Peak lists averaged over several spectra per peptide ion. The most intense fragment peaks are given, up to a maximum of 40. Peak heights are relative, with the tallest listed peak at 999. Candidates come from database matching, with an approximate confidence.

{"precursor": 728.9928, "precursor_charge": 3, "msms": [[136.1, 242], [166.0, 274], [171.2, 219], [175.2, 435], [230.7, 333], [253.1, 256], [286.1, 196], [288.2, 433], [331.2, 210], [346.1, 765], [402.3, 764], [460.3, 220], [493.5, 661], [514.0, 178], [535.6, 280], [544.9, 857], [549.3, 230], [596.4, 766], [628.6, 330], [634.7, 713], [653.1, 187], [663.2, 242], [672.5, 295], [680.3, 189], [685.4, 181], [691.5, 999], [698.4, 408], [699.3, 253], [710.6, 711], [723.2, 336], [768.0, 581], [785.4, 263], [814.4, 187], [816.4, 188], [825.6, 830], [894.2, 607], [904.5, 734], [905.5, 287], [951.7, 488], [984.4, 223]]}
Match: LGIDHDDSEDIGDVEDERR (confidence 0.99)
Mods: none
Elemental formula: C87H137N27O39
Intensity explained: 65%
Cleavages seen: 11 of 18
Order taken from the database: L1-G2, S8-D10, I11-E15
Ions assigned: [(166.0, "y2++"), (171.2, "b2"), (175.2, "y1"), (230.7, "y3++"), (288.2, "y4++"), (331.2, "y2"), (402.3, "y6++ or y10+++"), (460.3, "y3"), (544.9, "y9++"), (549.3, "b10++"), (596.4, "y15+++"), (634.7, "b12++ or y16+++"), (672.5, "y17+++"), (691.5, "y18+++ or b13++"), (710.6, "y12++"), (723.2, "prec-H2O+++"), (768.0, "y13++"), (785.4, "y6-H2O"), (816.4, "y14-H2O++"), (825.6, "y14++"), (894.2, "y15++"), (951.7, "y16++")]

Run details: Species: Zea mays. Fragmentation by HCD. Fragments were measured at unit resolution, so match them within 0.5 m/z.